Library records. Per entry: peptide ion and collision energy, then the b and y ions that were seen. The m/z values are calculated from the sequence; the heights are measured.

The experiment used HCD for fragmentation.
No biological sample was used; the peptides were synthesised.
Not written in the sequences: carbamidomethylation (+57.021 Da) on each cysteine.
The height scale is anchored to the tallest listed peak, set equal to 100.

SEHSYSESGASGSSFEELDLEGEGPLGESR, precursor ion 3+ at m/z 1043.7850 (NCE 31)
175.119(46) (y(1))
221.090(6) (b(4) 2+)
262.151(33) (y(2))
329.680(3) (y(6) 2+)
346.138(7) (b(6) 2+)
354.141(10) (b(3))
391.194(12) (y(3))
441.173(4) (b(4))
448.215(37) (y(4))
451.222(3) (y(9) 2+)
454.175(1) (b(8) 2+)
515.744(3) (y(10) 2+)
561.299(5) (y(5))
604.236(8) (b(5))
658.352(68) (y(6))
677.263(5) (b(14) 2+)
686.341(5) (y(13) 2+)
691.268(6) (b(6))
715.373(82) (y(7))
750.862(2) (y(14) 2+)
815.319(10) (b(16) 2+)
815.384(4) (y(15) 2+)
820.311(6) (b(7))
844.416(21) (y(8))
879.840(11) (b(17) 2+)
901.437(100) (y(9))
907.343(14) (b(8))
932.434(3) (y(17) 2+)
936.382(3) (b(18) 2+)
964.364(6) (b(9))
993.895(15) (b(19) 2+)
1030.480(69) (y(10))
1050.438(3) (b(20) 2+)
1114.959(4) (b(21) 2+)
1122.433(13) (b(11))
1143.469(5) (b(22) 2+)
1143.564(13) (y(11))
1179.455(3) (b(12))
1258.591(14) (y(12))
1266.487(7) (b(13))
1353.519(5) (b(14))
1371.675(13) (y(13))
1388.607(1) (y(27) 2+)
1500.587(5) (b(15))
1500.718(17) (y(14))
1758.672(1) (b(17))
1776.829(2) (y(16))

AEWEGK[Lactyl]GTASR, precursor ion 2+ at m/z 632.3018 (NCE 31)
175.119(66) (y(1))
201.087(26) (b(2))
262.151(17) (y(2))
333.188(24) (y(3))
346.190(1) (y(6) 2+)
387.166(24) (b(3))
415.688(1) (b(7) 2+)
434.236(6) (y(4))
439.222(5) (y(8) 2+)
491.257(56) (y(5))
516.209(10) (b(4))
532.262(24) (y(9) 2+)
545.246(5) (b(10) 2+)
573.230(11) (b(5))
691.373(14) (y(6))
748.395(100) (y(7))
830.368(3) (b(7))
877.437(47) (y(8))
1002.453(5) (b(9))
1063.517(32) (y(9))
1089.485(1) (b(10))

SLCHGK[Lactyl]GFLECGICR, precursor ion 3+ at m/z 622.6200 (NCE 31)
175.119(64) (y(1))
201.123(100) (b(2))
253.131(1) (y(4) 2+)
406.690(14) (b(7) 2+)
505.255(22) (y(4))
555.234(2) (b(5))
656.313(2) (y(10) 2+)
681.302(1) (b(11) 2+)
812.372(14) (b(7))

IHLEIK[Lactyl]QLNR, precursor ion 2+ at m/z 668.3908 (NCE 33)
175.119(5) (y(1))
251.150(77) (b(2))
289.162(3) (y(2))
364.234(22) (b(3))
402.246(2) (y(3))
493.277(8) (b(4))
530.305(7) (y(4))
606.361(2) (b(5))
611.849(38) (y(9) 2+)
730.421(15) (y(5))
806.477(2) (b(6))
843.505(21) (y(6))
934.536(2) (b(7))
972.547(52) (y(7))
1085.631(100) (y(8))
1222.690(2) (y(9))

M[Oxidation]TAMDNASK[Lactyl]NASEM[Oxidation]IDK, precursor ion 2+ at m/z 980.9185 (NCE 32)
147.113(45) (y(1))
262.140(95) (y(2))
320.127(43) (b(3))
375.224(30) (y(3))
451.168(63) (b(4))
522.259(46) (y(4))
562.269(31) (y(9) 2+)
566.195(30) (b(5))
651.302(38) (y(5))
738.334(100) (y(6))
751.275(49) (b(7))
907.401(7) (y(16) 2+)
1038.423(53) (b(9))
1210.562(97) (y(10))
1281.599(94) (y(11))
1395.642(21) (y(12))
1510.669(22) (y(13))

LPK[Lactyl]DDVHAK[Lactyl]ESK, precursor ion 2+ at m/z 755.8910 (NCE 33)
147.113(9) (y(1))
211.144(6) (b(2))
234.145(19) (y(2))
363.187(6) (y(3))
411.260(11) (b(3))
439.224(1) (b(7) 2+)
526.287(3) (b(4))
563.304(13) (y(4))
574.801(3) (b(9) 2+)
634.341(18) (y(5))
639.322(5) (b(10) 2+)
641.314(5) (b(5))
650.823(11) (y(10) 2+)
682.838(1) (b(11) 2+)
699.349(100) (y(11) 2+)
740.383(3) (b(6))
771.400(19) (y(6))
870.468(10) (y(7))
877.441(4) (b(7))
948.479(7) (b(8))
985.495(8) (y(8))
1100.522(28) (y(9))
1148.595(3) (b(9))
1277.637(5) (b(10))
1300.638(22) (y(10))
1364.669(2) (b(11))
1397.691(5) (y(11))

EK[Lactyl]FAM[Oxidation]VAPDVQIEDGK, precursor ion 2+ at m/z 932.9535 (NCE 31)
147.113(25) (y(1))
204.134(14) (y(2))
319.161(15) (y(3))
330.166(60) (b(2))
448.204(27) (y(4))
452.225(4) (y(8) 2+)
477.234(32) (b(3))
536.269(8) (y(10) 2+)
548.271(23) (b(4))
561.288(22) (y(5))
694.840(5) (y(13) 2+)
695.307(6) (b(5))
788.415(24) (y(7))
794.375(9) (b(6))
865.412(10) (b(7))
903.442(17) (y(8))
962.465(8) (b(8))
1000.495(100) (y(9))
1071.532(49) (y(10))
1170.600(15) (y(11))
1176.561(2) (b(10))
1304.619(3) (b(11))
1417.703(3) (b(12))
1535.741(12) (y(14))

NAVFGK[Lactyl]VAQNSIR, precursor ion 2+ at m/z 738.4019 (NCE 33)
175.119(10) (y(1))
186.087(36) (b(2))
285.156(51) (b(3))
288.203(3) (y(2))
375.235(5) (y(3))
432.224(2) (b(4))
489.246(1) (b(5))
489.278(8) (y(4))
494.283(1) (y(8) 2+)
596.328(1) (y(10) 2+)
617.337(12) (y(5))
688.374(42) (y(6))
689.362(10) (b(6))
787.442(39) (y(7))
788.430(11) (b(7))
987.558(14) (y(8))
1044.580(67) (y(9))
1191.648(100) (y(10))
1290.716(11) (y(11))

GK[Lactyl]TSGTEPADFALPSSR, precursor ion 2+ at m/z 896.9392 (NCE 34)
175.119(13) (y(1))
258.145(30) (b(2))
262.151(3) (y(2))
349.183(2) (y(3))
359.193(18) (b(3))
446.236(88) (y(4))
503.246(2) (b(5))
530.775(2) (y(10) 2+)
559.320(14) (y(5))
630.357(10) (y(6))
733.336(2) (b(7))
777.425(38) (y(7))
892.452(9) (y(8))
963.489(5) (y(9))
1060.542(100) (y(10))
1189.585(18) (y(11))
1290.632(12) (y(12))
1347.643(18) (b(13))
1347.654(18) (y(13))
1434.686(19) (y(14))
1535.734(16) (y(15))